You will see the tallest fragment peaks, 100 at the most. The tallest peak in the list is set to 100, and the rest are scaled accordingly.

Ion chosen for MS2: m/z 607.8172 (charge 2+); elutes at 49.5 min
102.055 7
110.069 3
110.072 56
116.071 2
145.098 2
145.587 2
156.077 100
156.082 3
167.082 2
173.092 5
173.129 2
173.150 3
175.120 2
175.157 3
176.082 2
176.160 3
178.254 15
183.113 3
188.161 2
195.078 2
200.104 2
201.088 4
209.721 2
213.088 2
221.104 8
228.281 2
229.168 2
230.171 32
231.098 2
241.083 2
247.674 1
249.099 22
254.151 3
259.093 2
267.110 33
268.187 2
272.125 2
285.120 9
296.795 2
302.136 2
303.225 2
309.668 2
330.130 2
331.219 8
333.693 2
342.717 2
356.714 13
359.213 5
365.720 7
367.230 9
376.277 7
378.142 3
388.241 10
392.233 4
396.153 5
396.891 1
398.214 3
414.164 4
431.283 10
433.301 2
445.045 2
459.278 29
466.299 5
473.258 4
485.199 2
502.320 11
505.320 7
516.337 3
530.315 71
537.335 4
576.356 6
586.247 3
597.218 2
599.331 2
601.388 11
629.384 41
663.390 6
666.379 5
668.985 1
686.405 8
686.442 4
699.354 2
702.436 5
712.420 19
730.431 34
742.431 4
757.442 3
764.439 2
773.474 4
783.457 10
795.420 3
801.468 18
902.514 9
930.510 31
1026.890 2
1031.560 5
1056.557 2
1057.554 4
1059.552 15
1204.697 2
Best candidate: [TMT6plex]-TGAAVTAEEH
ID confidence: confident, 99%
Alternative assignments: none
Monoisotopic mass: 1213.6142 Da | Explained intensity: 72% | Bond coverage: 9 of 9 | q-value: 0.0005 | Specificity: one end was not made by the enzyme
Fragment matches:
| m/z | ion |
|---|---|
| 102.055 | immonium E |
| 110.072 | immonium H |
| 145.098 | internal-TA-CO |
| 156.077 | y1+ |
| 173.092 | internal-TA |
| 200.104 | internal-GAA |
| 201.088 | internal-AE |
| 230.171 | intact tag |
| 231.098 | internal-EE-CO |
| 241.083 | internal-EE-H2O |
| 259.093 | internal-EE |
| 267.110 | y2-H2O+ |
| 285.120 | y2+ |
| 302.136 | internal-TAE |
| 303.225 | a1+ |
| 330.130 | internal-AEE |
| 331.219 | b1+ |
| 388.241 | b2+ |
| 396.153 | y3-H2O+ |
| 414.164 | y3+ |
| 431.283 | a3+ |
| 459.278 | b3+ |
| 485.199 | y4+ |
| 502.320 | a4+ |
| 530.315 | b4+ |
| 586.247 | y5+ |
| 601.388 | a5+ |
| 629.384 | b5+ |
| 702.436 | a6+ |
| 712.420 | b6-H2O+ |
| 730.431 | b6+ |
| 773.474 | a7+ |
| 783.457 | b7-H2O+ |
| 801.468 | b7+ |
| 902.514 | a8+ |
| 930.510 | b8+ |
| 1031.560 | a9+ |
| 1059.552 | b9+ |

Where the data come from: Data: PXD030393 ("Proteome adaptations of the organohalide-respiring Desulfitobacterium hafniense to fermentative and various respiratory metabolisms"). Sample from Desulfitobacterium hafniense DCB-2. Recorded for this sample: strain: DCB-2; material: cells; extract: OFF-Gel peptide fraction; fraction: 02. The protease used was trypsin. The instrument was Orbitrap Fusion Lumos, and the fragmentation method was HCD.